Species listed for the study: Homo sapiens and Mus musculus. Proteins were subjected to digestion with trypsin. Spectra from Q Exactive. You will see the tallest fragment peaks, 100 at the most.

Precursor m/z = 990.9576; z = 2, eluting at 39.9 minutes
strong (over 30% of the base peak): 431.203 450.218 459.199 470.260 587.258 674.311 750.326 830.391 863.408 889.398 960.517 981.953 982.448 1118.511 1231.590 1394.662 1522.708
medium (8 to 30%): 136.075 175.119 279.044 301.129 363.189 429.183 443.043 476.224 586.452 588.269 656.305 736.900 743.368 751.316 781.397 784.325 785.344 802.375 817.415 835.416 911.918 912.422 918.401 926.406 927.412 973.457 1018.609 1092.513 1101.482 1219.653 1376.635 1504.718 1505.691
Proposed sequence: SAYHQYLQTSQSHSSEK, probability 0.99
Mods: none; Formula: C84H125N25O31; Calculated mass: 1979.8973 Da; Error: +1.7 ppm; Matched intensity: 76%; Backbone bonds with an ion: 11 of 16; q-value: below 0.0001; Species: Homo sapiens; Measured neutral mass: 1979.901 Da; Order not shown by the fragments: S1-A2, Q8-T9, S12-H13, S15-K17
Peak identities: 363.189 y3, 450.218 y4, 674.311 y6, 802.375 y7, 889.398 y8, 1118.511 y10, 1231.590 y11, 1394.662 y12, 1522.708 y13, 830.391 y14++, 911.918 y15++, 459.199 b4, 587.258 b5, 750.326 b6, 863.408 b7, 1092.513 b9, 656.305 y6-H2O, 785.344 y7-NH3, 1101.482 y10-NH3, 1504.718 y13-H2O, 1505.691 y13-NH3, 973.457 b8-H2O, 1376.635 b12-H2O, 431.203 a4, 835.416 a7, 981.953 prec-H2O++, 982.448 prec-NH3++, 301.129 int YH, 136.075 immonium Y, 912.422 y15++ iso1